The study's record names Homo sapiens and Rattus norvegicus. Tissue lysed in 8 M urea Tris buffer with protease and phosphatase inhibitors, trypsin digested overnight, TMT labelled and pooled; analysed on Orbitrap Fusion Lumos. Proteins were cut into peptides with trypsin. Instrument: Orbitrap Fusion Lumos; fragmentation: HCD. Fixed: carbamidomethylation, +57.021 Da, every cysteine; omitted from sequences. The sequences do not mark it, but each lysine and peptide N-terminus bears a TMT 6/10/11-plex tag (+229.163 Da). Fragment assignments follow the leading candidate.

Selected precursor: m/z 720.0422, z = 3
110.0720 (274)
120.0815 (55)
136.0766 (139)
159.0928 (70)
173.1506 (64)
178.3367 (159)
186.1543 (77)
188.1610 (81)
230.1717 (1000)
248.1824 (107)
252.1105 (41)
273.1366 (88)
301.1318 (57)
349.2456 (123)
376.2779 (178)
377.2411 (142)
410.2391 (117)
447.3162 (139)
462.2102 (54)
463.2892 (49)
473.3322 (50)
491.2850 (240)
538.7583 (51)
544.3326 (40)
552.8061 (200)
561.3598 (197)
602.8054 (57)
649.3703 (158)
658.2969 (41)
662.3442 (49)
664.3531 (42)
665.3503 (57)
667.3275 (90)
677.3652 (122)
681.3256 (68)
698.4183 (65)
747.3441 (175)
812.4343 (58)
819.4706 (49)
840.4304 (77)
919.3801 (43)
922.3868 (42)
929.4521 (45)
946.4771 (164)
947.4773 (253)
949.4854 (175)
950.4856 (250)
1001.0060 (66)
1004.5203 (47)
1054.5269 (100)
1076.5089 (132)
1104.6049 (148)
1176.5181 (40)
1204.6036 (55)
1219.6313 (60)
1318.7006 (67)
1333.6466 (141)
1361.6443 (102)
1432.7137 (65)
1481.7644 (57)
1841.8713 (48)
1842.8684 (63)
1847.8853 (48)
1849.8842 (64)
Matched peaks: y1 (376.2779) | y2 (447.3162) | y3 (561.3598) | y4 (698.4183) | y8 (1104.6049) | y8²⁺ (552.8061) | y9 (1219.6313) | y10 (1318.7006) | y11 (1481.7644) | b1 (377.2411) | b2 (491.2850) | b3 (677.3652) | b4 (840.4304) | b6 (1054.5269) | b9 (1361.6443) | y3-NH3 (544.3326) | a1 (349.2456) | a2 (463.2892) | a3 (649.3703) | a4 (812.4343) | a9 (1333.6466) | imm(H) (110.0720) | imm(F) (120.0815) | imm(Y) (136.0766) | imm(W) (159.0928) | intact tag (230.1717)
Suggested sequence: FNWYVDGVEVHNAK + a sodium ion in place of a proton (+21.982 Da) (site open)
Reliability: high